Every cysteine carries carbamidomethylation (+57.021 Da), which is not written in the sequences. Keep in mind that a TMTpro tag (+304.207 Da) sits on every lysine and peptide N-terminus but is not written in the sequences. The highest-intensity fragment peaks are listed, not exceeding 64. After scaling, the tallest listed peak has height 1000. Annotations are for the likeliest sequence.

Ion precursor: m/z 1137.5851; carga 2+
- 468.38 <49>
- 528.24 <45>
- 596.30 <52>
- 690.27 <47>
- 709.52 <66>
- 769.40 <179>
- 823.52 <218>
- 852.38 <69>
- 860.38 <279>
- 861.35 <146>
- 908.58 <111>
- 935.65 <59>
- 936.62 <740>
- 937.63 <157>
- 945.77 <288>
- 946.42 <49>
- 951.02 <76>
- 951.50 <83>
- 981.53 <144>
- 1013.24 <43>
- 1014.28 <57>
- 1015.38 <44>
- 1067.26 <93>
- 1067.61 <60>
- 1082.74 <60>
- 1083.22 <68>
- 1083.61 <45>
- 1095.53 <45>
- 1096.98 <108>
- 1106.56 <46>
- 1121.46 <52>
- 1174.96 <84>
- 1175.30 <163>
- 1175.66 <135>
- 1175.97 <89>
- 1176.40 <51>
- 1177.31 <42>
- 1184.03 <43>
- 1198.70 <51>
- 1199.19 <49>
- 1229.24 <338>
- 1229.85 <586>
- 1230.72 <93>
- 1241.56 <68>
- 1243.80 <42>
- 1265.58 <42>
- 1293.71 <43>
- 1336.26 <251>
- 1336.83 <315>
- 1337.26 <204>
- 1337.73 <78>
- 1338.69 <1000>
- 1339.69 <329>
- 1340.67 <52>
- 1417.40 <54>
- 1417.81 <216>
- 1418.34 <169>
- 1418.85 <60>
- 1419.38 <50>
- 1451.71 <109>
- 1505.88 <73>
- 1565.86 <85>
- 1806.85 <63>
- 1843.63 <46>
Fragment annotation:
y(6) 769.40
y(8) +PD 981.53
y(10) +PY 1241.56
y(11) +P 1338.69
y(12) +L 1451.71
y(13) +N 1565.86
y(15) +QL 1806.85
b(1) +Y 468.38
b(2) +Q 596.30
b(3) +L 709.52
b(4) +N 823.52
b(5) +L 936.62
b(8) +PPY 1293.71
b(10) +PD 1505.88
a(5) 908.58
b(5) iso1 937.63
y(11) iso1 1339.69
ID: YQLNLPPYPDTACVYR
Chance of being right: 99%
Chemical formula: C98[13C]7H157N23[15N]2O29S; Calculated mass: 2273.1475 Da; Error: +3.6 ppm; Intensity explained: 40%; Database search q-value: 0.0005

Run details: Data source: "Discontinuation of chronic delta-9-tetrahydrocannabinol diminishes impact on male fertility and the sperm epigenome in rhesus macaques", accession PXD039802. Derived from Macaca mulatta. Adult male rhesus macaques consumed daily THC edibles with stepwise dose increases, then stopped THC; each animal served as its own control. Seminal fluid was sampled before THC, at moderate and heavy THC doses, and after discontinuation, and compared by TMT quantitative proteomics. The sample: run type: fraction series; material: seminal fluid; mixed conditions: pre-THC, moderate THC, heavy THC and post-discontinuation samples plus pooled reference. Digestion enzyme: trypsin. The instrument used was Orbitrap Fusion. Fragment masses are of low resolution, good to about 0.5 m/z.